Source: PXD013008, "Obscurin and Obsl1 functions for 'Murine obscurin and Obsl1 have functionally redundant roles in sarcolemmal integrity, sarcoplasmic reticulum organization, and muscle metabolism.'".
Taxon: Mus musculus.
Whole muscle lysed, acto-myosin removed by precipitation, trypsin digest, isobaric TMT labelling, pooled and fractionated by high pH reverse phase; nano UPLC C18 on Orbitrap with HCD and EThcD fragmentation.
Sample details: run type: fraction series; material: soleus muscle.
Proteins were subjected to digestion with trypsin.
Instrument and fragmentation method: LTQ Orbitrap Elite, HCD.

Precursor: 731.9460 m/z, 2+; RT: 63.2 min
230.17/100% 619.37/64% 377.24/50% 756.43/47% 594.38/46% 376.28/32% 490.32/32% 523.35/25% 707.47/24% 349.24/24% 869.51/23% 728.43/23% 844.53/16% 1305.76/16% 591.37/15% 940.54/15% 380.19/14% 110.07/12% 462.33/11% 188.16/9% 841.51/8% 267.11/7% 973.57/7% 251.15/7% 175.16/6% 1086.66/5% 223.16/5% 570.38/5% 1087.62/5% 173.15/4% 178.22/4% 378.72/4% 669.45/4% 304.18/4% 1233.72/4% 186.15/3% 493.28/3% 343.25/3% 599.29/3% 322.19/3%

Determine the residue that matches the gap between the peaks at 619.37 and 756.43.
The two peaks differ by 137.06; this matches histidine (H), residue mass 137.06.

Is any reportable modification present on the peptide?
Yes. Modification list: a TMT 6/10/11-plex tag on the N-terminus and a TMT 6/10/11-plex tag on K8.

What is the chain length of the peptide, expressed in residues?
8 residues in total.

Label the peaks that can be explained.
376.28 = y1; 523.35 = y2; 594.38 = y3; 707.47 = y4; 844.53 = y5; 973.57 = y6; 1086.66 = y7; 377.24 = b1; 490.32 = b2; 619.37 = b3; 756.43 = b4; 378.72 = b4^2+; 869.51 = b5; 940.54 = b6; 1087.62 = b7; 349.24 = a1; 462.33 = a2; 591.37 = a3; 728.43 = a4; 841.51 = a5; 223.16 = internal HL-CO; 251.15 = internal HL; 267.11 = internal EH; 322.19 = internal HLA; 380.19 = internal LEH; 493.28 = internal LEHL; 110.07 = immonium H; 230.17 = whole tag

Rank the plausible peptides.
{"(tmt)-FLEHLAFK(tmt)": 0.99}

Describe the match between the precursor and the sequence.
By calculation the m/z is 731.9448, which means an error of +1.7 ppm.

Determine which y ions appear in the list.
y1, y2, y3, y4, y5, y6 and y7.

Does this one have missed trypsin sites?
None were missed.